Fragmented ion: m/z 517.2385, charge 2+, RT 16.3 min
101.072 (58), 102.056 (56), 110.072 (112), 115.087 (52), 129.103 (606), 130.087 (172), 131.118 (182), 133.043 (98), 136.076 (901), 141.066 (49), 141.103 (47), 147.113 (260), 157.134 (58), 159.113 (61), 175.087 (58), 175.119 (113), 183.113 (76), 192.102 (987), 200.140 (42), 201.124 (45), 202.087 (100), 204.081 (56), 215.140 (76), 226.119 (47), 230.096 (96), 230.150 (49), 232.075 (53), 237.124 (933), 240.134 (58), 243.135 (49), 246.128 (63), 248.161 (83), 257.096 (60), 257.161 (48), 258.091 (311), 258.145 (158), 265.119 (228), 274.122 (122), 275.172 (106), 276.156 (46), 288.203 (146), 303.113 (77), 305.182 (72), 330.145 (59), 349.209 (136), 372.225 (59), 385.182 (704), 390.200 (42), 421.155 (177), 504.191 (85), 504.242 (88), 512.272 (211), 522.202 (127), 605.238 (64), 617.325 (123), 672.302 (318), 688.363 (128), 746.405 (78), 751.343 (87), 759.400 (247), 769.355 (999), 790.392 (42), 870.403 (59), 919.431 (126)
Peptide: YTPC(+57.02)YTTK
Confidence: confident, 99%
Alternative assignments: n/a
Elemental formula: C46H68N10O15S | Calculated mass: 1032.4586 Da | Mass error: +3.7 ppm | Intensity explained: 60% | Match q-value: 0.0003 | Neutral mass: 1032.462 Da | Stretches of unproven order: none
Annotation:
129.10: y1-H2O
130.09: y1-NH3
133.04: Imm-C(cam)
136.08: Imm-Y
147.11: y1
230.10: PC(+57.02)-CO internal
230.15: y2-H2O
237.12: a2
248.16: y2
258.09: PC(+57.02) internal
265.12: b2
349.21: y3
385.18: y6^2
421.16: PC(+57.02)Y internal
504.19: b4-H2O
512.27: y4
522.20: b4
672.30: y5
751.34: y6-H2O
769.36: y6
870.40: y7

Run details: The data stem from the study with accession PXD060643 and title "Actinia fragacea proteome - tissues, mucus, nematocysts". The sample comes from Actinia fragacea. The sample: extract: SDT buffer protein extract, trypsin digest. Protease used: trypsin. Fragmentation: HCD; instrument: Q Exactive HF.